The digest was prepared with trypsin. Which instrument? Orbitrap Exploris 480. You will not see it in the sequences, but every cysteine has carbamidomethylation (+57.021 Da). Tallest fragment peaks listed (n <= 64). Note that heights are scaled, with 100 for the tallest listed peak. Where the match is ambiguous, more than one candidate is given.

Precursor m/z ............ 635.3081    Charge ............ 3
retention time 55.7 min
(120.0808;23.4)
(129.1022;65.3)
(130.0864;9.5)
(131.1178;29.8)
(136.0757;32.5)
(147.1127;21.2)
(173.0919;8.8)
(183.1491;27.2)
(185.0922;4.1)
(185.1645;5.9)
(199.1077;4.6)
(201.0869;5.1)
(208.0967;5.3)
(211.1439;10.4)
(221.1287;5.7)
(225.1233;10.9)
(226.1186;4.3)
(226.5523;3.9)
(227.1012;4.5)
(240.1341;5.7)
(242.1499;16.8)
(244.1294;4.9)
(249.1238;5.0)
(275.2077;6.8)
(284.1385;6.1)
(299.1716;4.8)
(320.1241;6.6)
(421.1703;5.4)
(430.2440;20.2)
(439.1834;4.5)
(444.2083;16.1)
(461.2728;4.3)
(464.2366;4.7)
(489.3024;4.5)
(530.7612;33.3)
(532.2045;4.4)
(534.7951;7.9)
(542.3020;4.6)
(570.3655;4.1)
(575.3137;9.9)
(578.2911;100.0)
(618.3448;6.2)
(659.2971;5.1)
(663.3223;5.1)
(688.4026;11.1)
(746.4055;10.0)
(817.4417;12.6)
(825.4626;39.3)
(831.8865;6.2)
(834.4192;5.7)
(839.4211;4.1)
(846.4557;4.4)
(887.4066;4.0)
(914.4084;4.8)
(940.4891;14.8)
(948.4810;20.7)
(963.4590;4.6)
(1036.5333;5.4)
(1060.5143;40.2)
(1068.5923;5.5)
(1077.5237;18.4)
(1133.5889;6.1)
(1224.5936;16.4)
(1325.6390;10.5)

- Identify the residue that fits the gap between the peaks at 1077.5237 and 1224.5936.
  A difference of 147.0699 is observed; it matches phenylalanine (F), residue mass 147.0684.

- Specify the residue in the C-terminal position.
  K, that is, lysine.

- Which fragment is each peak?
  imm. F 120.0808 | y(1)-H2O+ 129.1022 | y(1)-NH3+ 130.0864 | imm. Y 136.0757 | y(1)+ 147.1127 | b(2)-NH3+ 225.1233 | b(2)+ 242.1499 | y(2)+ 275.2077 | internal SSYT 439.1834 | y(4)+ 461.2728 | y(5)+ 575.3137 | y(11)++ 663.3223 | y(6)+ 688.4026 | y(7)+ 817.4417 | y(14)++ 831.8865 | y(15)-NH3++ 887.4066 | y(8)+ 948.4810 | y(9)+ 1077.5237 | y(10)+ 1224.5936 | y(11)+ 1325.6390

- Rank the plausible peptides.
  LQSSYTFEMELNGEKK
Assignment confidence: high